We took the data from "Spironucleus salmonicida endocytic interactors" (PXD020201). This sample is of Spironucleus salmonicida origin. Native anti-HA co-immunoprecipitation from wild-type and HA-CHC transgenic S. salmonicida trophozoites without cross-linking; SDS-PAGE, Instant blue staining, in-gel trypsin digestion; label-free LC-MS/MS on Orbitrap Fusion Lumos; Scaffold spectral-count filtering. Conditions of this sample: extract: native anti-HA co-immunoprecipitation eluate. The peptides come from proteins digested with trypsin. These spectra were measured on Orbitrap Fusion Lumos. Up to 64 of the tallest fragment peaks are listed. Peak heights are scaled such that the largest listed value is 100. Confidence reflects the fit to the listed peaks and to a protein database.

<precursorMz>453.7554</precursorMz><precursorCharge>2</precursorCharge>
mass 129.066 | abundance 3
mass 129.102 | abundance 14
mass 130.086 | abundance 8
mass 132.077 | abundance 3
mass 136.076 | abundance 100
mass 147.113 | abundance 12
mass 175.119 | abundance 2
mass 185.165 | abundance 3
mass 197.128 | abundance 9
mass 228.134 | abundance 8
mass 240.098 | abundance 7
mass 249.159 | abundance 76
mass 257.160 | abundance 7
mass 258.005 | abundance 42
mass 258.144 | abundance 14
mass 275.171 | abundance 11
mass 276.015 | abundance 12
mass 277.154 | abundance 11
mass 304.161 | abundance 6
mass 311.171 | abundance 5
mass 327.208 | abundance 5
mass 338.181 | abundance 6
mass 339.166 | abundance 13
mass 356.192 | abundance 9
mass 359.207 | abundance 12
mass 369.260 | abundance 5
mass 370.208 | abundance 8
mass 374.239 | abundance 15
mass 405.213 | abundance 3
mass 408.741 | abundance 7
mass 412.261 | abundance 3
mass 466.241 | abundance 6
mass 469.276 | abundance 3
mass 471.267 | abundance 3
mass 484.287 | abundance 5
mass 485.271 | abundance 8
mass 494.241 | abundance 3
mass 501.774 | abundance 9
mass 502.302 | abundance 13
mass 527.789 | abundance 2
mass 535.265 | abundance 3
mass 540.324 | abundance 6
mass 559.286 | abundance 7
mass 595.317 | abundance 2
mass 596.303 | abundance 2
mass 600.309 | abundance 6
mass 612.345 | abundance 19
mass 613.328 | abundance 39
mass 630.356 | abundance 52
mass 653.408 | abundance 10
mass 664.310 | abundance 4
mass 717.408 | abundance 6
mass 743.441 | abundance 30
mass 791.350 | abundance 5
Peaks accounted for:
147.113,y1 +K
275.171,y2 +Q
374.239,y3 +V
502.302,y4 +Q
630.356,y5 +Q
743.441,y6 +L
277.154,b2 +YL
405.213,b3 +Q
129.102,y1-H2O
130.086,y1-NH3
257.160,y2-H2O
258.144,y2-NH3
484.287,y4-H2O
485.271,y4-NH3
613.328,y5-NH3
249.159,a2
228.134,internal-QV
356.192,internal-QQV
370.208,internal-LQQ
469.276,internal-LQQV
136.076,imm(Y)
Proposed peptide: YLQQVQK, 0.99
Modified residues: none
Molecular formula: C41H67N11O12
Mass error: -0.9 ppm
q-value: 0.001
Protein: Uncharacterized protein (SS50377_16846, V6LRR9)
Location: 151-157
Organism: Spironucleus salmonicida
Observed mass: 905.496 Da